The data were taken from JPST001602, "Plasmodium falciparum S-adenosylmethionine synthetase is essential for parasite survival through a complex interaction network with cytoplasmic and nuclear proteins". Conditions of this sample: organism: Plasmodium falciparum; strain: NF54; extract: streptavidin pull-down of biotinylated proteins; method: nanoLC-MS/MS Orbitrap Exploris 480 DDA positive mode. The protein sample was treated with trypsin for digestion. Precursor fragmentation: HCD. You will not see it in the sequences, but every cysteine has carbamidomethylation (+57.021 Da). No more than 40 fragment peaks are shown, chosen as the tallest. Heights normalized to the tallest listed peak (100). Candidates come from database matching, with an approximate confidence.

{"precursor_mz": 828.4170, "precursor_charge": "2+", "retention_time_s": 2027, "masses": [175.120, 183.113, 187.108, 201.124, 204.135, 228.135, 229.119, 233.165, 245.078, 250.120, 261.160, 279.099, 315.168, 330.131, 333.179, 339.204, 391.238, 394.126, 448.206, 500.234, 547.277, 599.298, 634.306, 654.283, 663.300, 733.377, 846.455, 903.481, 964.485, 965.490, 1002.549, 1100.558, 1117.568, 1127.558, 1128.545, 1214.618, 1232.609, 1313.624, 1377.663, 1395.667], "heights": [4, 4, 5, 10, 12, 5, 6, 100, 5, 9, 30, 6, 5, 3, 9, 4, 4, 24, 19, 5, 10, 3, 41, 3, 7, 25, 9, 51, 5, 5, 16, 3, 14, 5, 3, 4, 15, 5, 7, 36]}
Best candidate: FIYDDVGLVSVDEGK
Est. probability: 99%
Other possibilities: none in contention
PTMs: none; Formula: C75H114N16O26; Monoisotopic mass: 1654.8090 Da; Precursor error: +6.3 ppm; Backbone bonds with an ion: 12 of 14; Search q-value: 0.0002
Matched peaks: y2 at 204.135; y3 at 333.179; y4 at 448.206; y5 at 547.277; y6 at 634.306; y7 at 733.377; y8 at 846.455; y9 at 903.481; y10 at 1002.549; y11 at 1117.568; y12 at 1232.609; y13 at 1395.667; b2 at 261.160; b5 at 654.283; y2-NH3 at 187.108; y3-H2O at 315.168; y11-NH3 at 1100.558; y13-H2O at 1377.663; a2 at 233.165; DE internal at 245.078; YD internal at 279.099; DDV internal at 330.131; YDD internal at 394.126